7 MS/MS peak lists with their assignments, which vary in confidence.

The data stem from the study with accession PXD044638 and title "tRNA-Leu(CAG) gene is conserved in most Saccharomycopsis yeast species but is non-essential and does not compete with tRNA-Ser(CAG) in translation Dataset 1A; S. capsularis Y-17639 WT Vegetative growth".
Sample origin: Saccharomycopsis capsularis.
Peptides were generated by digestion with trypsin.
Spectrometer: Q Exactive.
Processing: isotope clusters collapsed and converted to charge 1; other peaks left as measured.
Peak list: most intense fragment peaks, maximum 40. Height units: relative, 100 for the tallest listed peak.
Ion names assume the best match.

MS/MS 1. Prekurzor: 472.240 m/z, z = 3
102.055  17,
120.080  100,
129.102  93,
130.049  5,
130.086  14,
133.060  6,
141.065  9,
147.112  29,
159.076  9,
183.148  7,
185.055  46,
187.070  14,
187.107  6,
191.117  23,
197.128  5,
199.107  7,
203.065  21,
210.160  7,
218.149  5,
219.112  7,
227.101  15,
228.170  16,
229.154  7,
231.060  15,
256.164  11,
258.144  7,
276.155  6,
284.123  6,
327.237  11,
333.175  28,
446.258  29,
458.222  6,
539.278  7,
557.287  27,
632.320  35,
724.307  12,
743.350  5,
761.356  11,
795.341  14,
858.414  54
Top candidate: none found
Neutral mass: 1413.698 Da

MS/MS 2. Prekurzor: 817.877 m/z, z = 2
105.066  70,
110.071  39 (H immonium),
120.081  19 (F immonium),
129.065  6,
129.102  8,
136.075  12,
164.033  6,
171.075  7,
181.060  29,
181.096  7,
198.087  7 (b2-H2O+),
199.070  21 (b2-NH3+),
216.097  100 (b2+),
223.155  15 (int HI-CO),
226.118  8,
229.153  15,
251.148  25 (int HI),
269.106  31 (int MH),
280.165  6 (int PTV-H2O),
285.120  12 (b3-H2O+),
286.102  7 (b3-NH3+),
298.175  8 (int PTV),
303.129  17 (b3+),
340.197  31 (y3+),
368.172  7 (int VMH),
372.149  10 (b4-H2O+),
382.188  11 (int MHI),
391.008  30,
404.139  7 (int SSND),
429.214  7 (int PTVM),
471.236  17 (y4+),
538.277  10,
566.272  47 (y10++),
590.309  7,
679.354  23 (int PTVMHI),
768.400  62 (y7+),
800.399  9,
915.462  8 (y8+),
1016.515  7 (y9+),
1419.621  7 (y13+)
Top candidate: SQSSNDTFPTVMHIA
Estimated probability: 0.99
Competing matches: n/a
Theoretical neutral mass: 1633.7406 Da
Share of listed intensity explained: 71%
Backbone bonds with an ion: 8 of 14
Neutral mass: 1633.739 Da
Order taken from the database: S1-Q2, S4-N5, P9-V11, H13-A15

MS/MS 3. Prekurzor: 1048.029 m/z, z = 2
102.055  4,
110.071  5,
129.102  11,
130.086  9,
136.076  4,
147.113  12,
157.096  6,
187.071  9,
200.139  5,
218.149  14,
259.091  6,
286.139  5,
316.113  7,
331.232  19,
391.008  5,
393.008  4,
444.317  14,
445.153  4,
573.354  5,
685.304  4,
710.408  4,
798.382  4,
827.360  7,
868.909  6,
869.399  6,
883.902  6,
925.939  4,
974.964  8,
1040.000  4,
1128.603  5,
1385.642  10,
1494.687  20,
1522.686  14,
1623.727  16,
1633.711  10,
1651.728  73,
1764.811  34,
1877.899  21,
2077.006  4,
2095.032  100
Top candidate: unidentified
Neutral mass: 2094.043 Da

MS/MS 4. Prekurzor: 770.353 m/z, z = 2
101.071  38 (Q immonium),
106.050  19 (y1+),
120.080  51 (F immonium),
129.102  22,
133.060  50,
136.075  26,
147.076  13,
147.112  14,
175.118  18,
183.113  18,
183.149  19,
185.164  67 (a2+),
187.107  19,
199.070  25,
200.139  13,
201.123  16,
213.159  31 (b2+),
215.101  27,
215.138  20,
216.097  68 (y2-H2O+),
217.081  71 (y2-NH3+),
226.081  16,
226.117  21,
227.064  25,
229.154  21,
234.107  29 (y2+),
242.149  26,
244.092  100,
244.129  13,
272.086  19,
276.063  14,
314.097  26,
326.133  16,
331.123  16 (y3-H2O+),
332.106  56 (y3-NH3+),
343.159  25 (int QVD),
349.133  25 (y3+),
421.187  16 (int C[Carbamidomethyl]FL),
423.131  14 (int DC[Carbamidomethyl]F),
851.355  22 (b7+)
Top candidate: LVSEDC[Carbamidomethyl]FLQVDQS
Estimated probability: 0.90
Competing matches: n/a
Theoretical neutral mass: 1538.6923 Da
Share of listed intensity explained: 48%
Backbone bonds with an ion: 5 of 12
Source protein: Plasma membrane ATPase (DASC09_048750, A0AAV5QTI6)
Protein positions: 198-210
Neutral mass: 1538.691 Da
Order taken from the database: L1-V2, S3-F7, L8-V10

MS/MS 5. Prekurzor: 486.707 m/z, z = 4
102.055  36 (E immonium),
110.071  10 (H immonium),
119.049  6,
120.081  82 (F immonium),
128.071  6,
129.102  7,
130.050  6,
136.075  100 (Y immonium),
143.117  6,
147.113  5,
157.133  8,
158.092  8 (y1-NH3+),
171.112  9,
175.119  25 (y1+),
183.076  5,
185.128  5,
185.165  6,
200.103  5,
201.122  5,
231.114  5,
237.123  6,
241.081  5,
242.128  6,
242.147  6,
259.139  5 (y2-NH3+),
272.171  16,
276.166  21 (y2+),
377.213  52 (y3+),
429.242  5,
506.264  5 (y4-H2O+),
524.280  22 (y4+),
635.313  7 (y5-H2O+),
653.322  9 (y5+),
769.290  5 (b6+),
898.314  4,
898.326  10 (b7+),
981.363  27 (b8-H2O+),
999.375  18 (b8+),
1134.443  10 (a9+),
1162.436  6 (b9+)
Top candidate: YSDHHEETYEEFTTR
Estimated probability: 0.99
Competing matches: n/a
Theoretical neutral mass: 1942.7969 Da
Share of listed intensity explained: 78%
Backbone bonds with an ion: 9 of 14
Source protein: Cytochrome c oxidase subunit 6, mitochondrial (DASC09_018970, A0AAV5QIE4)
Protein positions: 34-48
Neutral mass: 1942.799 Da
Order taken from the database: Y1-E6

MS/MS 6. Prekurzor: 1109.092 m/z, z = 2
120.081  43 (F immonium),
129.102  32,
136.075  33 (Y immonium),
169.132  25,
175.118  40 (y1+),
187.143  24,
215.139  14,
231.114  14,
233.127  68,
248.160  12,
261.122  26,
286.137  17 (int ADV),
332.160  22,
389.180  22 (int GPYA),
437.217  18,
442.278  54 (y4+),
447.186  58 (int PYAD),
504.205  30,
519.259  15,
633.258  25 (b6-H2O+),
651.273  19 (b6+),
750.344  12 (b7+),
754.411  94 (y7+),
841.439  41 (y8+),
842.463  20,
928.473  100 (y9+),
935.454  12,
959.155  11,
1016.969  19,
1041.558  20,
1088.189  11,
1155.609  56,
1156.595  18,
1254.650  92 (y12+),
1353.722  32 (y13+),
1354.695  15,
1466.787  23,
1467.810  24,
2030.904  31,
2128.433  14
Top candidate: FGPYADVLVINVSSPNTPGLR with an M+1 precursor
Estimated probability: 0.90
Competing matches: n/a
Theoretical neutral mass: 2215.1637 Da
Share of listed intensity explained: 54%
Backbone bonds with an ion: 9 of 20
Source protein: Dihydroorotate dehydrogenase (quinone), mitochondrial (DASC09_035950, A0AAV5QNY5)
Protein positions: 251-271
Neutral mass: 2216.169 Da (M+1 peak)
Order taken from the database: F1-D6, I10-V12, P15-T17, P18-L20

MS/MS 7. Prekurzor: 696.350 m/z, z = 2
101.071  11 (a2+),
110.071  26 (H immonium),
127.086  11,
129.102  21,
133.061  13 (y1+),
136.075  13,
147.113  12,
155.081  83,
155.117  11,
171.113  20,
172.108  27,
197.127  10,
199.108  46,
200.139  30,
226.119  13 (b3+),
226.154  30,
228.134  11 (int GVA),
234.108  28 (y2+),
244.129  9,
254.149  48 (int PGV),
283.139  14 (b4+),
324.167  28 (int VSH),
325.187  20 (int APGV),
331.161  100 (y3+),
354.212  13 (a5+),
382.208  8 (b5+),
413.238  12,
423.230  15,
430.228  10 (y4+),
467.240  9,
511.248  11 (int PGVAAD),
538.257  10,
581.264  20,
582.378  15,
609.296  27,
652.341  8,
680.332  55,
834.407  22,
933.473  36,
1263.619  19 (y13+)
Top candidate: GAPGVAADVSHVPTN
Estimated probability: 0.99
Competing matches: n/a
Theoretical neutral mass: 1390.6841 Da
Share of listed intensity explained: 40%
Backbone bonds with an ion: 8 of 14
Source protein: Malate dehydrogenase (DASC09_047050, A0AAV5QS28)
Protein positions: 53-67
Neutral mass: 1390.685 Da
Order taken from the database: G1-A2, A6-H11